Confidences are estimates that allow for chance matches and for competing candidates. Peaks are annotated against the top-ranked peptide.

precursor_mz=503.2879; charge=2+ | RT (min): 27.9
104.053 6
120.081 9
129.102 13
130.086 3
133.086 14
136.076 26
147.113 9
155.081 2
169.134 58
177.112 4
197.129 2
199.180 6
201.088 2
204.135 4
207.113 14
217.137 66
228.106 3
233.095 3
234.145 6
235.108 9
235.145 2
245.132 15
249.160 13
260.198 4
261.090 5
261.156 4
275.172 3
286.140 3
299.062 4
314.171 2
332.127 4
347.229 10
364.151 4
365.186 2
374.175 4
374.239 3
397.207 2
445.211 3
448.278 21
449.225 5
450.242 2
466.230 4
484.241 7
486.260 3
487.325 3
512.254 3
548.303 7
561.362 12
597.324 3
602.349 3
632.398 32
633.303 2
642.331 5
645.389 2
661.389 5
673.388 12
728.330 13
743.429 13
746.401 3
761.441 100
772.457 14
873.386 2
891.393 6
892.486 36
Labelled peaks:
147.113 → y1+ +K
260.198 → y2+ +L
347.229 → y3+ +S
448.278 → y4+ +T
561.362 → y5+ +I
632.398 → y6+ +A
761.441 → y7+ +E
892.486 → y8+ +M
245.132 → b2+ +LM
374.175 → b3+ +E
445.211 → b4+ +A
129.102 → y1-H2O+
130.086 → y1-NH3+
743.429 → y7-H2O+
217.137 → a2+
201.088 → int(EA)
233.095 → int(ME-CO)
261.090 → int(ME)
314.171 → int(EAI)
332.127 → int(MEA)
104.053 → immonium M
Suggested sequence: LMEAITSLK - confident, 99%
Modifications: none; Calculated mass: 1004.5576 Da; Error: +3.6 ppm; Share of listed intensity explained: 55%; Bonds covered: 8 of 8; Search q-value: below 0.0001; Precursor neutral mass: 1004.561 Da

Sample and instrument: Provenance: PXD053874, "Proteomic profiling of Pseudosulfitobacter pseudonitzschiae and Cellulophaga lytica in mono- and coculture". Organisms in this study: Cellulophaga lytica and Pseudosulfitobacter pseudonitzschiae. Sample details: material: cells from agar colonies; medium: RMAR agar (1.2% agar). Digestion protease: trypsin. Data were collected with HCD fragmentation on Orbitrap Exploris 480.